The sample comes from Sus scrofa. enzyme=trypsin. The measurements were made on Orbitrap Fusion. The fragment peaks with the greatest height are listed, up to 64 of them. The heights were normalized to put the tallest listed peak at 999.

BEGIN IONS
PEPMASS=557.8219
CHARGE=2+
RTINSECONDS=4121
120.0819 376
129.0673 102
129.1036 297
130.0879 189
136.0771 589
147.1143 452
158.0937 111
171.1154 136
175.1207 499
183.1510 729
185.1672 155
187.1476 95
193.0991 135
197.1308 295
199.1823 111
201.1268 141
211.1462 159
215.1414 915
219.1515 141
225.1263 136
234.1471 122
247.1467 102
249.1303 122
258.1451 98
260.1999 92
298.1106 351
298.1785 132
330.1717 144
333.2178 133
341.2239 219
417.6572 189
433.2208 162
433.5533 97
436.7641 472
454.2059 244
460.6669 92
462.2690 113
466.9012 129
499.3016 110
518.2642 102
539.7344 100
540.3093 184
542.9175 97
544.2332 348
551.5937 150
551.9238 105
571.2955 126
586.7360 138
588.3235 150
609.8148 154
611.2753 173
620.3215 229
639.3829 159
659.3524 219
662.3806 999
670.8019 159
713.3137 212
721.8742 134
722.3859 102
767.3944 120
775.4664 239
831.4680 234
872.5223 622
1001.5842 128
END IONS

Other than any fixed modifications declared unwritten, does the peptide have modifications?
No modification to report.

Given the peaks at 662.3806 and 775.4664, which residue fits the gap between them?
They sit 113.0858 apart, and that matches leucine or isoleucine (L/I) (residue mass 113.0841).

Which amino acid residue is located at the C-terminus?
K = lysine.

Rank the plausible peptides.
EIPISLEVSK
Match confidence: 0.99
Lower-ranked matches: none in contention

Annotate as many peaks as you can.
[(129.1036, "y1-H2O"), (130.0879, "y1-NH3"), (147.1143, "y1"), (215.1414, "a2"), (225.1263, "b2-H2O"), (234.1471, "y2"), (298.1785, "internal PIS"), (330.1717, "internal SLE"), (333.2178, "y3"), (436.7641, "y8++"), (540.3093, "b5"), (639.3829, "internal PISLEV"), (662.3806, "y6"), (775.4664, "y7"), (872.5223, "y8")]

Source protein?
IF rod domain-containing protein (A0A8D1IC22), residues 565 to 574 (shared; other genes: 8).

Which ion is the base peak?
The signal at m/z 662.3806 is annotated y6: the last 6 residues (SLEVSK), charge 1+.